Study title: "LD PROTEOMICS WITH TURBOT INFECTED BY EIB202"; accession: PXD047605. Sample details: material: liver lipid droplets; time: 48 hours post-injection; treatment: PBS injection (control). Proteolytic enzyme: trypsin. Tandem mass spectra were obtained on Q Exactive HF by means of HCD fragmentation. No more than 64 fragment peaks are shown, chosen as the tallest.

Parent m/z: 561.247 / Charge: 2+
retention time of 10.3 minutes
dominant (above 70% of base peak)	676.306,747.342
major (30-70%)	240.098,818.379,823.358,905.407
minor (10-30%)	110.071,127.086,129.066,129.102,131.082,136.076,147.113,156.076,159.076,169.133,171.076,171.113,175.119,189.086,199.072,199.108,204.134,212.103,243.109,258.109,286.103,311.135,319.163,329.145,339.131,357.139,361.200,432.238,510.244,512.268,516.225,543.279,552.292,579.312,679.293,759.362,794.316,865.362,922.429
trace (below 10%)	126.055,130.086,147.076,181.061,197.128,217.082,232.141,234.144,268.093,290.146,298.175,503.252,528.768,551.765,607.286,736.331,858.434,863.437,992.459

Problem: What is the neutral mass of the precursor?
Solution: The calculation (m/z − 1.00728) × 2 returns 1120.479 Da.

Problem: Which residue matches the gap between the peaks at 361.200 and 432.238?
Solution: Observed 71.038, residue mass 71.037, matched to alanine (A).

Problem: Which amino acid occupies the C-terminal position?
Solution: Arginine, written R.

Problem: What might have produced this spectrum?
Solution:
  ESSAADEAWR: 0.99

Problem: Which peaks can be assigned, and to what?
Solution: 175.119 y1 | 189.086 a2 | 199.072 b2-H2O | 217.082 b2 | 258.109 internal-AAD | 286.103 b3-H2O | 357.139 b4-H2O | 361.200 y2 | 432.238 y3 | 676.306 y5 | 747.342 y6 | 818.379 y7 | 905.407 y8
Further peaks fit a co-eluting peptide: TPVSEDM(+15.99)LGR, 2+, precursor 560.77. Ions: 199.108 b2 | 232.141 y2 | 298.175 b3 | 607.286 y5 | 736.331 y6 | 823.358 y7 | 922.429 y8